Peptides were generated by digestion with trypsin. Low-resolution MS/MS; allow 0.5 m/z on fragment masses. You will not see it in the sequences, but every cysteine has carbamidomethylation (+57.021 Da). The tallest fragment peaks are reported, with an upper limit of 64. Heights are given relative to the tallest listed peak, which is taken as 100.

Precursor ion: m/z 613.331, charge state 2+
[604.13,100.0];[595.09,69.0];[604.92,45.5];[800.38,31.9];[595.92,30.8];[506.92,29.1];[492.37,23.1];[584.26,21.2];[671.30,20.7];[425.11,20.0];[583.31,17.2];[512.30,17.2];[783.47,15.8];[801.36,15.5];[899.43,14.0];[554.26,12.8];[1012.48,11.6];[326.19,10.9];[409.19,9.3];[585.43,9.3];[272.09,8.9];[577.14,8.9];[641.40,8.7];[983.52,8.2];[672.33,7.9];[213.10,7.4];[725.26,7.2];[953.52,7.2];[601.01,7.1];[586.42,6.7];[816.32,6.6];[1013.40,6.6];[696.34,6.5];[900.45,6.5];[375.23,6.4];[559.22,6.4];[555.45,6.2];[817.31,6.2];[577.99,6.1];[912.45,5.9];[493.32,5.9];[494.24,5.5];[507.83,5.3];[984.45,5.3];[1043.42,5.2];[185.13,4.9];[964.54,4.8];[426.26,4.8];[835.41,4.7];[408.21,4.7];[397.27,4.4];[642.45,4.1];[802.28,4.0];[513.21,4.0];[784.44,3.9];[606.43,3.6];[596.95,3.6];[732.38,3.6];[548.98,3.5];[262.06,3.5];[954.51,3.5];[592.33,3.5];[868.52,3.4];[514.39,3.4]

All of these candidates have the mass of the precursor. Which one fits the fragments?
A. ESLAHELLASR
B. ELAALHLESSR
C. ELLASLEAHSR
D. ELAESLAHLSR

ELAESLAHLSR, option D. b and y ions matched: 4 for A, 6 for B, 6 for C and 12 for D.

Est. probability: 99%
Fragment ions:
- y2, 262.06
- y3, 375.23
- b4-H2O, 425.11
- b4-H2O 13C, 426.26
- y9(2+), 492.37
- y4, 512.30
- y4 13C, 513.21
- y10(2+), 548.98
- y5, 583.31
- parent-H2O(2+), 604.13
- y7, 783.47
- y7 13C, 784.44
- y8, 912.45
- b9, 964.54
- y9, 983.52
- y9 13C, 984.45